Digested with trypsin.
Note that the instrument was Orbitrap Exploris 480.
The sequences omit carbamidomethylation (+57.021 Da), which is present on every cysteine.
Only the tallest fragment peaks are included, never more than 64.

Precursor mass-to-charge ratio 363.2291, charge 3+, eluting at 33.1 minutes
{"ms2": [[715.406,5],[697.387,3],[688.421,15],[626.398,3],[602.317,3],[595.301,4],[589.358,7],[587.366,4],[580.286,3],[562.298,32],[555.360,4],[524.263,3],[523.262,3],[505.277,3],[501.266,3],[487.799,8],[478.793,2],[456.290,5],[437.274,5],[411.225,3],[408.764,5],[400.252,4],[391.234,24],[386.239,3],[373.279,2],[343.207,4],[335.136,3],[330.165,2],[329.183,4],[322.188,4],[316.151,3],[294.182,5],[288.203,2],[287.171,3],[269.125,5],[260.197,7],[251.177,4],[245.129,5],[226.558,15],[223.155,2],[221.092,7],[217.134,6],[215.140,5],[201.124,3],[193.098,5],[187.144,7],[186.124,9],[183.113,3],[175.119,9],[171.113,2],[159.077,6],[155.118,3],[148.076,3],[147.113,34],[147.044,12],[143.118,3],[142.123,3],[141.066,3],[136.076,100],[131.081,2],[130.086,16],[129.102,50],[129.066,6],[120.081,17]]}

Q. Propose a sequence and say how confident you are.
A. ITGKVDTLIK [almost certain]

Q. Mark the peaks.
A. 129.102 [y1-18], 130.086 [y1-17], 147.113 [y1], 187.144 [y3(2+)], 215.140 [b2], 260.197 [y2], 287.171 [internal TGK], 316.151 [internal VDT], 330.165 [internal DTL], 373.279 [y3], 386.239 [internal TGKV], 400.252 [b4], 408.764 [y7(2+)], 437.274 [y8(2+)], 478.793 [y9-18(2+)], 487.799 [y9(2+)], 589.358 [y5], 688.421 [y6], 697.387 [b7-18], 715.406 [b7]

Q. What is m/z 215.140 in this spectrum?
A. That peak, m/z 215.140, is b2: the first 2 residues (IT), charge 1+.

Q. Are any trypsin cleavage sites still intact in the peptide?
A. 1, C-terminal to K4.